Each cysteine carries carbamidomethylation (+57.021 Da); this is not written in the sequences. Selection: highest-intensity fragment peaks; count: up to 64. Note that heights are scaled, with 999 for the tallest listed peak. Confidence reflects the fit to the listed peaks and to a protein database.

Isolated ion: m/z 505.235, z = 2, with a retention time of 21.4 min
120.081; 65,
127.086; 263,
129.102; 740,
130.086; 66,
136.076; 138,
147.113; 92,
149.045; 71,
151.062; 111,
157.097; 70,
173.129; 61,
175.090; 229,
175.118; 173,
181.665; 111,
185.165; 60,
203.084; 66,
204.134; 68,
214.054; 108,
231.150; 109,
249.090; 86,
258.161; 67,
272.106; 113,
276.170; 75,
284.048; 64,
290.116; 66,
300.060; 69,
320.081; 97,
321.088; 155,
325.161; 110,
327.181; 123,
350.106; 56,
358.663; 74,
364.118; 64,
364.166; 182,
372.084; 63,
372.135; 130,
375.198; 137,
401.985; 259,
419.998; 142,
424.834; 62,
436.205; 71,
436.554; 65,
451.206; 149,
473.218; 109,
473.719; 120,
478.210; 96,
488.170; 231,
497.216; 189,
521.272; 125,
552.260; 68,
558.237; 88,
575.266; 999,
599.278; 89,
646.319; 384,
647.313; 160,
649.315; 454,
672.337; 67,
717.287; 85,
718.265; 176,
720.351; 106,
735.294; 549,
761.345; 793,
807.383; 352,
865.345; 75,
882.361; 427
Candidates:
1. AMSAPSSGSSK (high)
Elemental formula: C39H68N12O17S
Theoretical neutral mass: 1008.4546 Da
Intensity explained: 23%
Species: Mycobacterium tuberculosis
Marked peaks: y(1)-H2O 129.102 | y(1)-NH3 130.086 | y(1) 147.113 | a(2) 175.090 | b(2) 203.084 | b(3)-H2O 272.106 | b(3) 290.116 | y(7)++ 325.161 | y(6) 552.260 | y(7) 649.315 | y(8) 720.351 | y(9) 807.383
Likely co-fragmented peptide: TM(+15.99)DAAEAER (2+, m/z 505.22): y(1) 175.118 | b(2) 249.090 | b(3) 364.118 | y(3) 375.198 | y(6) 646.319 | y(7) 761.345

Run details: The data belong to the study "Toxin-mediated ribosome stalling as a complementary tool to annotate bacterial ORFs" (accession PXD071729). The sample comes from Mycobacterium tuberculosis H37Rv. Enzyme used for proteolysis: trypsin. The instrument in this experiment was Orbitrap Eclipse.